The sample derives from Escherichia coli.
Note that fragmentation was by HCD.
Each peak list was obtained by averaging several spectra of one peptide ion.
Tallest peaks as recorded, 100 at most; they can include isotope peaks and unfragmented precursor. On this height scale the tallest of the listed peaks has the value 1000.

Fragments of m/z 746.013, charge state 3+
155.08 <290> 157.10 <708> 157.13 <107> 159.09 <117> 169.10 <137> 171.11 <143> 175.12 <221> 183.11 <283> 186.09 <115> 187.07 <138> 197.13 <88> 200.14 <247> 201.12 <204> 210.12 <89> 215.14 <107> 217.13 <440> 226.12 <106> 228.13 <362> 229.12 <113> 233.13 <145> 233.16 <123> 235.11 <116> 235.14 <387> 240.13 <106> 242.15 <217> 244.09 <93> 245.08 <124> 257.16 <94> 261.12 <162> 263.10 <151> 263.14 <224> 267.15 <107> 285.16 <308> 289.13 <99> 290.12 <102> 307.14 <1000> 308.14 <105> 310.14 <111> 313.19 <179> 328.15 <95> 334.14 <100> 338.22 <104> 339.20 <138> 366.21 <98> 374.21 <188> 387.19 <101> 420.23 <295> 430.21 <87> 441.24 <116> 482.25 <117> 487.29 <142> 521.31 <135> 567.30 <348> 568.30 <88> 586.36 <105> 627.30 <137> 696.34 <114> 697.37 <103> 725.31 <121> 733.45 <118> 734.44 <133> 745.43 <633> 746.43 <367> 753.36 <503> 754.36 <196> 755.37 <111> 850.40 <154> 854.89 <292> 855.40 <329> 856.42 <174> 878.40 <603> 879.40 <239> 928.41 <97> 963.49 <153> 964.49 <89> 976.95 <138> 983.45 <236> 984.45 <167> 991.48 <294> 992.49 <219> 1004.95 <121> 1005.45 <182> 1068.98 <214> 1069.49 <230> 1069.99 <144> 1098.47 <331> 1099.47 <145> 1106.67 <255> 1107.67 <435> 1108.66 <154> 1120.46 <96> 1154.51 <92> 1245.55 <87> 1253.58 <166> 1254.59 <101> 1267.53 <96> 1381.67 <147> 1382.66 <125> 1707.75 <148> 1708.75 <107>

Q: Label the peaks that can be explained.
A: 307.14 y2 +C(+57.02)K; 420.23 y3 +L; 567.30 y4 +F; 696.34 y5 +E; 753.36 y6 +G; 983.45 y8 +ET; 1098.47 y9 +D; 1245.55 y10 +F; 1707.75 y14; 1004.95 y17 2+ +GPF; 1068.98 y19 2+ +GA; 157.10 b2 +VG; 228.13 b3 +A; 285.16 b4 +G; 878.40 b9; 991.48 b10 +L; 1253.58 b12 +FD; 289.13 y2-H2O; 290.12 y2-NH3; 210.12 b3-H2O; 267.15 b4-H2O; 200.14 a3; 257.16 a4; 850.40 a9; 963.49 a10; 186.09 int(GAG); 226.12 int(AGP); 334.14 int(GEF); 725.31 int(PTE(+21.98)LFD); 308.14 y2 iso1; 568.30 y4 iso1; 754.36 y6 iso1; 755.37 y6 iso2; 879.40 b9 iso1; 964.49 a10 iso1; 984.45 y8 iso1; 992.49 b10 iso1; 1005.45 y17 2+ iso1; 1069.49 y19 2+ iso1; 1069.99 y19 2+ iso2; 1099.47 y9 iso1; 1254.59 b12 iso1; 1708.75 y14 iso1

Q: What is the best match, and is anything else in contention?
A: VGAGPFPTELFDETGEFLC(+57.02)K, carrying a sodium ion in place of a proton (+21.982 Da) at an undetermined site
Certainty: 99%

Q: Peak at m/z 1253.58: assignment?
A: What appears at m/z 1253.58 is b12, namely the first 12 residues (VGAGPFPTELFD), charge 1+.

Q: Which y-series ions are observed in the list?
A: y2, y3, y4, y5, y6, y8, y9, y10, y14, y17 and y19.